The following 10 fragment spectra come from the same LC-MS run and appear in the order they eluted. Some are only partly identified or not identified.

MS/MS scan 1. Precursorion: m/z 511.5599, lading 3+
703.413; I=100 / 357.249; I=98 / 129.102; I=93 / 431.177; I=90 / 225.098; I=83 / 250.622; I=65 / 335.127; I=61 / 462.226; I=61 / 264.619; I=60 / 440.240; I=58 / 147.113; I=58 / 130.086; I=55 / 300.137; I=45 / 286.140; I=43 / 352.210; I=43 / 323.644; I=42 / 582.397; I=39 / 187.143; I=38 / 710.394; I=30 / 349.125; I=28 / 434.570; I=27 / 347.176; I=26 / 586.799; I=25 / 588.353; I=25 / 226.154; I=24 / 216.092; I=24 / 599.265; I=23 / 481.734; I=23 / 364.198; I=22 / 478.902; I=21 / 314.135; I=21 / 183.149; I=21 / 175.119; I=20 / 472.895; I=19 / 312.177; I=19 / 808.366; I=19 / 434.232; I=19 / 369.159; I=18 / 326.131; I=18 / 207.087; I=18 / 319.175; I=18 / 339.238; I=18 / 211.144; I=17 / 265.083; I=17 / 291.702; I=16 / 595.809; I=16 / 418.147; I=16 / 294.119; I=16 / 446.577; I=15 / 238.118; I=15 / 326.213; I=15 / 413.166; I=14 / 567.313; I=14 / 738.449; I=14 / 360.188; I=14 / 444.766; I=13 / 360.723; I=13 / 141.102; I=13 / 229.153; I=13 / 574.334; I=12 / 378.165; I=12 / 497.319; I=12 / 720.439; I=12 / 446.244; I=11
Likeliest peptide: HSHS[Phospho]PASS[Phospho]PKPLK (prob. 90%)
Error: -0.4 ppm
Assignments:
y3 357.25
y1-H2O 129.10
b4-H3PO4 431.18
b2 225.10
b5-H3PO4^2 264.62
y1 147.11
y1-NH3 130.09
b6-H3PO4^2 300.14
y5 582.40
b6^2 349.13
b4-H3PO4^2 216.09
b6-H3PO4 599.27
parent-H3PO4^3 478.90
b2-H2O 207.09
y3-H2O 339.24
b4^2 265.08
y5^2 291.70
y6-H3PO4^2 326.21
y7-H3PO4 738.45

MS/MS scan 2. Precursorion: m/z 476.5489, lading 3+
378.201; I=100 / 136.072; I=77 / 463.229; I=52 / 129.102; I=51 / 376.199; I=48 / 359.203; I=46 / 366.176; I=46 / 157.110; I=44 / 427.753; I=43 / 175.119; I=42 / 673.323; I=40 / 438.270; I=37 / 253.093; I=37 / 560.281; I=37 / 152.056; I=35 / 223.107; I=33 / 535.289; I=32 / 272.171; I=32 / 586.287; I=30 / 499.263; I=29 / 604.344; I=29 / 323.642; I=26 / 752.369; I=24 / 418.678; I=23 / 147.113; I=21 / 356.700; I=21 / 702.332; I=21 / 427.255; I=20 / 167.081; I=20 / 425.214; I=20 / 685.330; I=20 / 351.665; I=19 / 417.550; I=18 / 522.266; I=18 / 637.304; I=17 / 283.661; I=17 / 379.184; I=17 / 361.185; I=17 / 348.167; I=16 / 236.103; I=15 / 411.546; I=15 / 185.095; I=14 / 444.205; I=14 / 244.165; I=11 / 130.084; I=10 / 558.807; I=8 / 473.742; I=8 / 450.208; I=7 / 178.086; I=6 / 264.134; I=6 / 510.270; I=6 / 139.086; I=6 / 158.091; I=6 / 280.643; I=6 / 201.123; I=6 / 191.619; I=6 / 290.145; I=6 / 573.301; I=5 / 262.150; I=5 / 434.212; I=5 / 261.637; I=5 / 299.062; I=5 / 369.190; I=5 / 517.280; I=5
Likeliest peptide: DHLPPPSSAS[Phospho]PSR (prob. 80%) or DHLPPPSS[Phospho]ASPSR (prob. 15%)
The doubt is over which residue is modified.
Assignments for the first candidate:
b4 463.23
y3 359.20
b3 366.18
y1 175.12
y7-H3PO4 673.32
b2 253.09
b5 560.28
y6-H3PO4 586.29
y5-H3PO4 499.26
b3-H2O 348.17
y1-NH3 158.09
b5^2 280.64
y2 262.15

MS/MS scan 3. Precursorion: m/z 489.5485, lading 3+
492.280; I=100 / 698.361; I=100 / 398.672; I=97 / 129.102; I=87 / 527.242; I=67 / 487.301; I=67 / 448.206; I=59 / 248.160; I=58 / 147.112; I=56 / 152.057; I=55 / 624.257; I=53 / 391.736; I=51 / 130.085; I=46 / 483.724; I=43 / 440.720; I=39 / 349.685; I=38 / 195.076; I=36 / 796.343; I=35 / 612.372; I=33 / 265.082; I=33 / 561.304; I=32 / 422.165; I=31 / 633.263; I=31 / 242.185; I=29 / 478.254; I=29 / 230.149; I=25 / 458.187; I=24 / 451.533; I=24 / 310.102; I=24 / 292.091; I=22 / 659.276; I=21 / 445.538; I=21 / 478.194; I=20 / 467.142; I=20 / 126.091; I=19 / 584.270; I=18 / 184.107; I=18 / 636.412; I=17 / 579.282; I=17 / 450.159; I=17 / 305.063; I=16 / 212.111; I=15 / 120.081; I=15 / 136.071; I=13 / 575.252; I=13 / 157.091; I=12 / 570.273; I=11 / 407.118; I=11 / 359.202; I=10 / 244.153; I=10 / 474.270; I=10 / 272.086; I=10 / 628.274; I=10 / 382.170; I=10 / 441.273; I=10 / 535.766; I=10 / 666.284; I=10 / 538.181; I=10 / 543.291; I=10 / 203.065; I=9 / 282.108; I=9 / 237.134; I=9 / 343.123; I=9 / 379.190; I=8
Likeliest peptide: NPSDSAVHS[Phospho]PFTK (prob. 99%)
Error: -0.1 ppm
Assignments:
y4 492.28
y6-H3PO4 698.36
y6^2 398.67
y1-H2O 129.10
y9^2 527.24
y7^2 448.21
y2 248.16
y1 147.11
y1-NH3 130.09
y8^2 483.72
y6-H3PO4^2 349.69
b2-NH3 195.08
y6 796.34
y5-H3PO4 561.30
y9-H3PO4^2 478.25
y2-H2O 230.15
internal-PSDSA 458.19
y12^3 451.53
y5 659.28
a2 184.11
y11-H3PO4^2 579.28
internal-HS[Phospho] 305.06
immonium F 120.08
y4-H2O 474.27
y11^2 628.27
y10-H3PO4^2 535.77
internal-SD 203.07
b3-NH3 282.11
internal-VH 237.13

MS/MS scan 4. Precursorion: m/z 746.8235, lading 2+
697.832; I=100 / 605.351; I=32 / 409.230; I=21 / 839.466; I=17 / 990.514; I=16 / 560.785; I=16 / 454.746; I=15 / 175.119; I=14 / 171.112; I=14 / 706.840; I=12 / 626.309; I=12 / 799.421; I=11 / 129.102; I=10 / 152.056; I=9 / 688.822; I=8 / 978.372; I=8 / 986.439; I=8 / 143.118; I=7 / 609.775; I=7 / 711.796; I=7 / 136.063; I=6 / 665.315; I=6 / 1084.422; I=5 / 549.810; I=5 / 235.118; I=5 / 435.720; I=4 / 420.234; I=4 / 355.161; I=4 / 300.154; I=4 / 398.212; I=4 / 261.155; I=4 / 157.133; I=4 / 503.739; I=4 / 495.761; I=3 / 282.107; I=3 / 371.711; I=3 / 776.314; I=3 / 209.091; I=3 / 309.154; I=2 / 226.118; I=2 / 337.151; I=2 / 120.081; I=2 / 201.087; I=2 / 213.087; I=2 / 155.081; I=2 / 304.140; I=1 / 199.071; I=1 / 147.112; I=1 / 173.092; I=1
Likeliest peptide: [Gln->pyro-Glu]-QYPDS[Phospho]PHPVPHR (prob. 95%)
Error: +1.9 ppm
Assignments:
parent-H3PO4^2 697.83
y5 605.35
y3 409.23
y7 839.47
y10-H3PO4^2 560.79
y8-H3PO4^2 454.75
y1 175.12
b9-H3PO4 986.44
y10^2 609.78
b9 1084.42
internal-PH 235.12
y7^2 420.23
y8^2 503.74
y6^2 371.71
internal-PD 213.09

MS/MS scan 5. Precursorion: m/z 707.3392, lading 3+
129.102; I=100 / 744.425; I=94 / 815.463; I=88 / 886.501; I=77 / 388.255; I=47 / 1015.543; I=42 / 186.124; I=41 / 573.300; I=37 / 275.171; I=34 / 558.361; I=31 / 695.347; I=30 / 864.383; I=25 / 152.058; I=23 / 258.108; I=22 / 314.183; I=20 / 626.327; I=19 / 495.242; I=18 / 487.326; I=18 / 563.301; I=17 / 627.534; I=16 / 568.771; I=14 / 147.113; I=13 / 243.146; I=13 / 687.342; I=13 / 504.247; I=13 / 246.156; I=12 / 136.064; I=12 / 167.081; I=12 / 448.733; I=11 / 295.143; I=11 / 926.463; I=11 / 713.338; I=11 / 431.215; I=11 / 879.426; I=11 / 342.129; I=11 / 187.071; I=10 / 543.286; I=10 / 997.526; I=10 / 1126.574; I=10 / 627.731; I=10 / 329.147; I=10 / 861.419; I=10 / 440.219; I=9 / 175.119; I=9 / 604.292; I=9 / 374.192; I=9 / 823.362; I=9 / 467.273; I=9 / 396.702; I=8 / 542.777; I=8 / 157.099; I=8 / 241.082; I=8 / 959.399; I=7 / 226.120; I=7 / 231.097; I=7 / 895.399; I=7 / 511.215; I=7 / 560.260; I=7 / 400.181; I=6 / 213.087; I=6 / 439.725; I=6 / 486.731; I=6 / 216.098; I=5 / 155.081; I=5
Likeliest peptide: AGGKPSQS[Phospho]PSQEAAGEAVLGAK (prob. 98%)
Error: +0.5 ppm
Assignments:
y1-H2O 129.10
y8 744.43
y9 815.46
y10 886.50
y4 388.26
y11 1015.54
internal-GK 186.12
y3 275.17
y6 558.36
b8-H3PO4 695.35
internal-QE 258.11
b4 314.18
b7 626.33
y5 487.33
y12-H2O^2 563.30
b12-H3PO4^2 568.77
y1 147.11
internal-GGK 243.15
b11-H3PO4^2 504.25
b10-H3PO4 879.43
internal-GE 187.07
y11-H2O 997.53
y12-NH3 1126.57
internal-QEA 329.15
b10-H3PO4^2 440.22
b13-H3PO4^2 604.29
b9-H3PO4^2 396.70
b10-H2O 959.40
y18-NH3^2 895.40
internal-QEAA 400.18
internal-SQ 216.10

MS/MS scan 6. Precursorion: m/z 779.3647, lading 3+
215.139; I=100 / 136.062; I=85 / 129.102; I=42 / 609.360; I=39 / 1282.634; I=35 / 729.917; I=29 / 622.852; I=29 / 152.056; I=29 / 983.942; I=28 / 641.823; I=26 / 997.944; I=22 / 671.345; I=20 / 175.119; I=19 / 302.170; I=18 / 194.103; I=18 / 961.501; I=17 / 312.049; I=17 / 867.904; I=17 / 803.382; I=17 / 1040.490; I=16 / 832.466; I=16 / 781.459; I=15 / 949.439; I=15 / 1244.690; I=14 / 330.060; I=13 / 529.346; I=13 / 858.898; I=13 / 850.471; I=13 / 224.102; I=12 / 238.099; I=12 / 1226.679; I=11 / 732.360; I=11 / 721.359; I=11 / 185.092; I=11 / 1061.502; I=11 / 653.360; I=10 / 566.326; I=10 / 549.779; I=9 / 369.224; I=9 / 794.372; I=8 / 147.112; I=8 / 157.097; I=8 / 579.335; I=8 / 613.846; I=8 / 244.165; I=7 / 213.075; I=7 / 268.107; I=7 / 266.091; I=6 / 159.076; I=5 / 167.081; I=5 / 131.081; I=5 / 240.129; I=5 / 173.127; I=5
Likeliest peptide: not identified

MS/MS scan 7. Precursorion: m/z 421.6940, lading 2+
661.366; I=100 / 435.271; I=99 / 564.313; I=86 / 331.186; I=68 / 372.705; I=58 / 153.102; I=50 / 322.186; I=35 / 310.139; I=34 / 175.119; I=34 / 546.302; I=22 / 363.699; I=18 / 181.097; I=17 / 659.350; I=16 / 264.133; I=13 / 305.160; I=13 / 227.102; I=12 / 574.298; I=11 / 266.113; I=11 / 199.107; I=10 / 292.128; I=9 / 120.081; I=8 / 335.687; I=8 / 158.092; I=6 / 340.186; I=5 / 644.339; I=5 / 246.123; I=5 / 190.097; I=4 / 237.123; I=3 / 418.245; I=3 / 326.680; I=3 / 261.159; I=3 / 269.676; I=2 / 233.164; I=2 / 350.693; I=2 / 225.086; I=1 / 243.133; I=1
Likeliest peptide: not identified

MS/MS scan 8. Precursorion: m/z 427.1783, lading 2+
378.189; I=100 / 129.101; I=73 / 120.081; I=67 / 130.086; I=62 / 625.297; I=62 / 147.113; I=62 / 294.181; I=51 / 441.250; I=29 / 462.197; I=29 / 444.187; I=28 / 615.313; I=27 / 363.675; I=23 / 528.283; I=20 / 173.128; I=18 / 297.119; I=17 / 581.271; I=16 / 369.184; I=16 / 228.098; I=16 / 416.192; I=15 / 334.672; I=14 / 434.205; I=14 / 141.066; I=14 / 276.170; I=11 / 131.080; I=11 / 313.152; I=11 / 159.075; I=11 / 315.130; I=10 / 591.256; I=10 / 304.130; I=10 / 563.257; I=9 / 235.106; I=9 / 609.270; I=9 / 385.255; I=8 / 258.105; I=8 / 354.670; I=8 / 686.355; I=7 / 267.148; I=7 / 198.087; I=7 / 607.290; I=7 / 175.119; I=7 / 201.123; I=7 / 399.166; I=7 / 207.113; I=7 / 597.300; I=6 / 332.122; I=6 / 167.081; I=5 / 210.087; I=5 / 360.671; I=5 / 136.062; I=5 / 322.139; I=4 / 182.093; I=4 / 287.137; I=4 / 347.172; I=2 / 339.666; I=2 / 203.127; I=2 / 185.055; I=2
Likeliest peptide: S[Phospho]ASSFFK (prob. 98%)
Error: +0.2 ppm
Assignments:
parent-H3PO4^2 378.19
y1-H2O 129.10
immonium F 120.08
y1-NH3 130.09
y1 147.11
y2 294.18
y3 441.25
b5-H3PO4 462.20
y5 615.31
y4 528.28
b3-H3PO4 228.10
y6-H2O^2 334.67
b2-H3PO4 141.07
y2-H2O 276.17
internal-AS 159.08
b4-H3PO4 315.13
internal-SSF-H2O 304.13
internal-SF 235.11
b6-H3PO4 609.27
y6 686.36
internal-SF-CO 207.11
y5-H2O 597.30
internal-SSF 322.14

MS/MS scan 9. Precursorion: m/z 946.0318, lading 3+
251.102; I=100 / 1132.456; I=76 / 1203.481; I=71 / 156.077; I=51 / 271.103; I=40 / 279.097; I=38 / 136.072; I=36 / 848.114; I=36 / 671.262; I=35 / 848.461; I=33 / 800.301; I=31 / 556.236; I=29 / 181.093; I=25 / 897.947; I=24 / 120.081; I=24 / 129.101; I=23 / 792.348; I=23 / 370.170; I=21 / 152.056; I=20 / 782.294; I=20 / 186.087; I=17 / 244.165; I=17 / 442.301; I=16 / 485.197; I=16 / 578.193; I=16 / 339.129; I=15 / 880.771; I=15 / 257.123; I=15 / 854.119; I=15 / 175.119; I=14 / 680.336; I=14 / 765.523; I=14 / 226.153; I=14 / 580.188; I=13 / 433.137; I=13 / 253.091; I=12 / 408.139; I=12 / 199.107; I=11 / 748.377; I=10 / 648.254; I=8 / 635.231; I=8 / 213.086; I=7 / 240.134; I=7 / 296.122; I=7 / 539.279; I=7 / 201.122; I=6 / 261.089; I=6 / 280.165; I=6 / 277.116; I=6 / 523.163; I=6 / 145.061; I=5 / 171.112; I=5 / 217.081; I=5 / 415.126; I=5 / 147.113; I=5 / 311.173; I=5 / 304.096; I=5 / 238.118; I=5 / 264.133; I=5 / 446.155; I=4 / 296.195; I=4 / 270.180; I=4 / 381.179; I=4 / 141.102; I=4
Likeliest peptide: DYEDGMEVDTT[Phospho]PTVAGQFEDADVDH (prob. 85%) or DYEDGMEVDTTPT[Phospho]VAGQFEDADVDH (prob. 5%)
The doubt is over which residue is modified.
Error: -0.2 ppm
Assignments for the first candidate:
a2 251.10
y10 1132.46
y11 1203.48
y1 156.08
y2 271.10
b2 279.10
y6 671.26
y7 800.30
y5 556.24
immonium F 120.08
y15-H3PO4^2 792.35
y3 370.17
y7-H2O 782.29
internal-GQ 186.09
y4 485.20
internal-AGQ 257.12
b5 580.19
internal-EDGM 433.14
y2-H2O 253.09
b3 408.14
internal-PT 199.11
internal-TV 201.12
b2-H2O 261.09
internal-FE 277.12
b4 523.16
internal-VA 171.11
internal-DT 217.08
internal-DGM 304.10

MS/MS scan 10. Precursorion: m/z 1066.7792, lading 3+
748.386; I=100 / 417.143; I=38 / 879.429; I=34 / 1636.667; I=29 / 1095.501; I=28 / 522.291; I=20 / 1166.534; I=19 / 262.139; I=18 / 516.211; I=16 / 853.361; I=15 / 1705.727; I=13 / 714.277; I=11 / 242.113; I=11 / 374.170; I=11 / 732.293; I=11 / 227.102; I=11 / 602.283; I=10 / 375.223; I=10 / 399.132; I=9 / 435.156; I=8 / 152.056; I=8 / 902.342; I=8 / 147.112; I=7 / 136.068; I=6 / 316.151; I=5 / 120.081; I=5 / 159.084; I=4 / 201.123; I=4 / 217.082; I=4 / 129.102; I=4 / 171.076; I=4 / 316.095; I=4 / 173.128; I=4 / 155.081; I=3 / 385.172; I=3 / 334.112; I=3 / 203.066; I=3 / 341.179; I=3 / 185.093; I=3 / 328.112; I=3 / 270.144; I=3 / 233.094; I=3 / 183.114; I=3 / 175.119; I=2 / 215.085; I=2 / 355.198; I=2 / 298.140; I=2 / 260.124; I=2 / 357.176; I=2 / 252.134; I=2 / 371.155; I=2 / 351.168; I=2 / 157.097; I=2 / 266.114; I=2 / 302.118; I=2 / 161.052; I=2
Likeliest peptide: DSMTVSEVTASISSPS[Phospho]EEDASEMPEFLDK (prob. 85%)
Error: -1.1 ppm
Assignments:
y6 748.39
b4-H2O 417.14
y7 879.43
y9 1095.50
y4 522.29
y10 1166.53
y2 262.14
b5-H2O 516.21
y15-H3PO4^2 853.36
y15-H3PO4 1705.73
internal-TAS-H2O 242.11
internal-PEF 374.17
b7-H2O 732.29
internal-PE 227.10
internal-PEFLD 602.28
y3 375.22
b4 435.16
y15^2 902.34
y1 147.11
internal-VSE 316.15
immonium F 120.08
internal-TV 201.12
internal-SE 217.08
y1-H2O 129.10
b3-H2O 316.10
internal-TV-CO 173.13
b3 334.11
b2 203.07
internal-SP 185.09
internal-MT 233.09
internal-TV-H2O 183.11
internal-MT-H2O 215.09
internal-VSE-H2O 298.14
internal-TAS 260.12
internal-SP-CO 157.10

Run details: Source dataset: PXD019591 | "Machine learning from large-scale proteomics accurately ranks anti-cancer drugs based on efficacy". The biological source of the sample is Homo sapiens. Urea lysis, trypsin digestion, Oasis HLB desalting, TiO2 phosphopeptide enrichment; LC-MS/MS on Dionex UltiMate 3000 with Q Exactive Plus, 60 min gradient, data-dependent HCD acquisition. The protease used was trypsin. Spectrometer: Q Exactive Plus.